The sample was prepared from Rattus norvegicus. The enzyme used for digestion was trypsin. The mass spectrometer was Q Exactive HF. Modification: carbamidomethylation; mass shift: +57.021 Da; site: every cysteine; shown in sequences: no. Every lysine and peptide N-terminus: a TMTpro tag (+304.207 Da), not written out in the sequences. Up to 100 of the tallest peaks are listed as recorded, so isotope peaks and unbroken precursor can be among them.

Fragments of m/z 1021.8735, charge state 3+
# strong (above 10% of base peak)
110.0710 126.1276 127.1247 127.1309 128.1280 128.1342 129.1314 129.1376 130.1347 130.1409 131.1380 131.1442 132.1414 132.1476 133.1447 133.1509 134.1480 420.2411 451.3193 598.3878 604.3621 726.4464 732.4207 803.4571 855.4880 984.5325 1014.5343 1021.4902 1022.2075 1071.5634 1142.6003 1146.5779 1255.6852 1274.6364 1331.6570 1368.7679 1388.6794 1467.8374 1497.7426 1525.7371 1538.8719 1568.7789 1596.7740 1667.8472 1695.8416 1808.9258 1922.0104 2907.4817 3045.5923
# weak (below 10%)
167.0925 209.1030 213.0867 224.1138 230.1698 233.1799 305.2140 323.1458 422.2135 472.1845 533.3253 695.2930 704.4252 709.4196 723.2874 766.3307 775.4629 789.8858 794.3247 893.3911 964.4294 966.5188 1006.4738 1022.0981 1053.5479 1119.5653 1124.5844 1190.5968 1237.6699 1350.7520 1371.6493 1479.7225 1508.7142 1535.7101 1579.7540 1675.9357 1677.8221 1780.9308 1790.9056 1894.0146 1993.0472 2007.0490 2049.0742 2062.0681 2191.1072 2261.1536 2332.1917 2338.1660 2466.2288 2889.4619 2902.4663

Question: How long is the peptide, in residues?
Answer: A total of 23 residues.

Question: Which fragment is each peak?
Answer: 1596.77 b13, 1525.74 b12, 1695.84 b14, 803.46 b5, 1808.93 b15, 1497.74 a12, 1142.60 y7, 732.42 b4, 1071.56 y6, 110.07 immonium H, 1255.69 y8, 1368.77 y9, 127.12 reporter ion, 128.13 reporter ion, 128.13 reporter ion, 1388.68 b11, 133.14 reporter ion, 126.13 reporter ion, 129.14 reporter ion, 131.14 reporter ion, 451.32 y1, 134.15 reporter ion, 133.15 reporter ion, 130.13 reporter ion, 130.14 reporter ion, 127.13 reporter ion, 129.13 reporter ion, 132.15 reporter ion, 131.14 reporter ion, 598.39 y2, 132.14 reporter ion, 1568.78 a13, 1922.01 b16, 1667.85 a14, 604.36 b3, 855.49 y4, 420.24 b1, 1467.84 y10, 726.45 y3, 1274.64 b9, 1146.58 b8, 1331.66 b10, 984.53 y5, 1538.87 y11, 533.33 b2, 1993.05 b17, 2261.15 y18, 1780.93 a15, 1677.82 b14-H2O, 1508.71 b12-NH3, 1579.75 b13-NH3, 305.21 tag ion, 1124.58 y7-H2O, 709.42 y3-NH3, 1675.94 y12, 2049.07 y16, 1790.91 b15-H2O, 2338.17 b20, 472.18 int PDMQ, 775.46 a5, 704.43 a4, 2466.23 b21, 2332.19 y19, 1894.01 a16, 1237.67 y8-H2O, 209.10 int HA, 213.09 int PD, 2191.11 b19-H2O, 1371.65 b11-NH3, 1053.55 y6-H2O, 2062.07 b18-H2O, 323.15 int GGHA, 789.89 b13-H2O 2+, 966.52 y5-H2O, 1350.75 y9-H2O

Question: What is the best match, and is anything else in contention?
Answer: DLAQAPDMQGGHAVLIASEEQFK
Estimated confidence: very strong, 99%
Alternative assignments: nothing close

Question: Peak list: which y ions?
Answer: y1, y2, y3, y4, y5, y6, y7, y8, y9, y10, y11, y12, y16, y18 and y19.

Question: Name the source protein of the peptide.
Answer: Lethal(2) giant larvae protein homolog 1 (Llgl1, Q8K4K5), residues 811 to 833.

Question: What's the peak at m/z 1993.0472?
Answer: The peak at m/z 1993.0472 belongs to b17, i.e. the first 17 residues (DLAQAPDMQGGHAVLIA), charge 1+.

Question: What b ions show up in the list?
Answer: b1, b2, b3, b4, b5, b8, b9, b10, b11, b12, b13, b14, b15, b16, b17, b20 and b21.